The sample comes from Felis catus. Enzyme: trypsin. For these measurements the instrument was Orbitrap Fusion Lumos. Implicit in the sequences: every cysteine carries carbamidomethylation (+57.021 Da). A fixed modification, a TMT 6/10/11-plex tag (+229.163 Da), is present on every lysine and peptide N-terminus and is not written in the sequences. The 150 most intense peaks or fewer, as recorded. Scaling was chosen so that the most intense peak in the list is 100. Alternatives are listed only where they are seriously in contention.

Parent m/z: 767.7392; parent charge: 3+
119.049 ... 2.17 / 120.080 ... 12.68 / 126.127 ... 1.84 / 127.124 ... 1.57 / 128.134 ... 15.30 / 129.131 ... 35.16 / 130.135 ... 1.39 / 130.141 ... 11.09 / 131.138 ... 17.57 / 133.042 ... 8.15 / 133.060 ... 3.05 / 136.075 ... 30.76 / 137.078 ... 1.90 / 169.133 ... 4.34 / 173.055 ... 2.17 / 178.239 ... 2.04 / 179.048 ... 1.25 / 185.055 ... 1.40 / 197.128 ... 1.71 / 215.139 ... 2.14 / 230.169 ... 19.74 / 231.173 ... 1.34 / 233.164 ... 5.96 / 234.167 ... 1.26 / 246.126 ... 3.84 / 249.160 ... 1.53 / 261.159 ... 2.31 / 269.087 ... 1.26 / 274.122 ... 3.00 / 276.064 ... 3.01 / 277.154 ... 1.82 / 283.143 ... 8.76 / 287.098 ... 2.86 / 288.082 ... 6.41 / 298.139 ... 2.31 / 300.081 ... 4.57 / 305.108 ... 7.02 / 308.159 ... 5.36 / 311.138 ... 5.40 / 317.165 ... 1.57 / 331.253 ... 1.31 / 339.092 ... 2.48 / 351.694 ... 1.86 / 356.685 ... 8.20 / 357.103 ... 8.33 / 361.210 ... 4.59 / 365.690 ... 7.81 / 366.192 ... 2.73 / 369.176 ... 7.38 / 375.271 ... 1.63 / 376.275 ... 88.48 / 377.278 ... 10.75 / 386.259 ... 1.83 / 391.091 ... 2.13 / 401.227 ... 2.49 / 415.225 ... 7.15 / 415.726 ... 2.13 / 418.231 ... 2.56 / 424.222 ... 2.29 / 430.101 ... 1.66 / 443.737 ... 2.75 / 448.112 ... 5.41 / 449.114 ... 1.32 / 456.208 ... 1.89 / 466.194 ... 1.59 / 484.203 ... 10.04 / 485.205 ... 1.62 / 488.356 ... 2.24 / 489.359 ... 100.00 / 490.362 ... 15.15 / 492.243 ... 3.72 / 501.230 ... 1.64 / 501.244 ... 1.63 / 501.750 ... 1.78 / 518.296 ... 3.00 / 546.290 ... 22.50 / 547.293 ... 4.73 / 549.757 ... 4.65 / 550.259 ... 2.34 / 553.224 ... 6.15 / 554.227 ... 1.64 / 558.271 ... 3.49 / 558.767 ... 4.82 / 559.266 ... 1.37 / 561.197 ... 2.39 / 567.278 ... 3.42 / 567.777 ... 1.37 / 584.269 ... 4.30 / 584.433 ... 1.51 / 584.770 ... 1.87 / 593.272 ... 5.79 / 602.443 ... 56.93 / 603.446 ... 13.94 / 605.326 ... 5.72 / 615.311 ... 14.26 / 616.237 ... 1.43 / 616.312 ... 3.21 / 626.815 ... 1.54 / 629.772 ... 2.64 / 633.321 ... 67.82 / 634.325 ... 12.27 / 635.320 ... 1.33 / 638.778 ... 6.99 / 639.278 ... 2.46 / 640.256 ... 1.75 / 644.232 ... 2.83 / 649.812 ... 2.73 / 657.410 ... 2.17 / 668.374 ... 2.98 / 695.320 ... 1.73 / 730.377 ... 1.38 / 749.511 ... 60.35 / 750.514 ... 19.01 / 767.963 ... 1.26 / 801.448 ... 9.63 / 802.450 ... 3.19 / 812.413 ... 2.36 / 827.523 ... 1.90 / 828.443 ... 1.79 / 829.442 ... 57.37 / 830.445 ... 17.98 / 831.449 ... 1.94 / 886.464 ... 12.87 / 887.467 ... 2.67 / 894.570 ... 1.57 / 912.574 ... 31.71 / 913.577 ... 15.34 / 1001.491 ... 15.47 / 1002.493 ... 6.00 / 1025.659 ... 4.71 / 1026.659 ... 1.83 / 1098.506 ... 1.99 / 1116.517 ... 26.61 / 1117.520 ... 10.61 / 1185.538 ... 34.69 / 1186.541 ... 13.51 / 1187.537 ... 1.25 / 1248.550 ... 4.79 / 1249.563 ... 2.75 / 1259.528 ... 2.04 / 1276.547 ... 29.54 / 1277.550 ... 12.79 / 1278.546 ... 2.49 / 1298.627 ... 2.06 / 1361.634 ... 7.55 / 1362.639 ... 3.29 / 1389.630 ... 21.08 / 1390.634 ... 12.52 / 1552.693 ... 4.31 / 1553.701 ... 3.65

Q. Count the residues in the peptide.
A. 16 residues in total.

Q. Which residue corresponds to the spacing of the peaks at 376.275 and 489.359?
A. With a residue mass of 113.084, leucine or isoleucine (L/I) matches the gap of 113.084.

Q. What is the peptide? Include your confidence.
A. MGQSPVGDDCLYFLLK
Confidence: 99%
Other contenders: -

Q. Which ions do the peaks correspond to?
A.
120.080 imm(F)
126.127 reporter
127.124 reporter
128.134 reporter
129.131 reporter
130.135 reporter
130.141 reporter
131.138 reporter
133.042 imm(C(cam))
136.075 imm(Y)
137.078 imm(Y) M+1
169.133 internal-PV-CO
173.055 internal-GD
197.128 internal-PV
230.169 cleaved tag
231.173 cleaved tag M+1
233.164 internal-FL-CO
234.167 internal-FL-CO M+1
246.126 internal-CL-CO
249.160 internal-LY-CO
261.159 internal-FL
274.122 internal-CL
276.064 internal-DC
277.154 internal-LY
283.143 internal-YF-CO
288.082 internal-GDD
311.138 internal-YF
361.210 b1+
369.176 internal-PVGD
376.275 y1+
377.278 y1+ M+1
391.091 internal-DDC
418.231 b2+
424.222 internal-LYF
448.112 internal-GDDC
449.114 internal-GDDC M+1
484.203 internal-PVGDD
485.205 internal-PVGDD M+1
489.359 y2+
490.362 y2+ M+1
518.296 a3+
546.290 b3+
547.293 b3+ M+1
584.433 y3-H2O+
602.443 y3+
603.446 y3+ M+1
605.326 a4+
615.311 b4-H2O+
616.312 b4-H2O+ M+1
633.321 b4+
634.325 b4+ M+1
644.232 internal-PVGDDC
730.377 b5+
749.511 y4+
750.514 y4+ M+1
801.448 a6+
802.450 a6+ M+1
812.413 b6-NH3+
829.442 b6+
830.445 b6+ M+1
831.449 b6+ M+2
886.464 b7+
887.467 b7+ M+1
912.574 y5+
913.577 y5+ M+1
1001.491 b8+
1002.493 b8+ M+1
1025.659 y6+
1026.659 y6+ M+1
1098.506 b9-H2O+
1116.517 b9+
1117.520 b9+ M+1
1248.550 a10+
1249.563 a10+ M+1
1259.528 b10-NH3+
1276.547 b10+
1277.550 b10+ M+1
1278.546 b10+ M+2
1361.634 a11+
1362.639 a11+ M+1
1389.630 b11+
1390.634 b11+ M+1
1552.693 b12+
1553.701 b12+ M+1

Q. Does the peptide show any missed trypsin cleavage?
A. No missed cleavages.

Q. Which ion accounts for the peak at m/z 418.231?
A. The ion b2+ gives the peak at m/z 418.231; it corresponds to the first 2 residues (MG), charge 1+.

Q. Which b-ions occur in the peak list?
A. b1, b2, b3, b4, b5, b6, b7, b8, b9, b10, b11 and b12.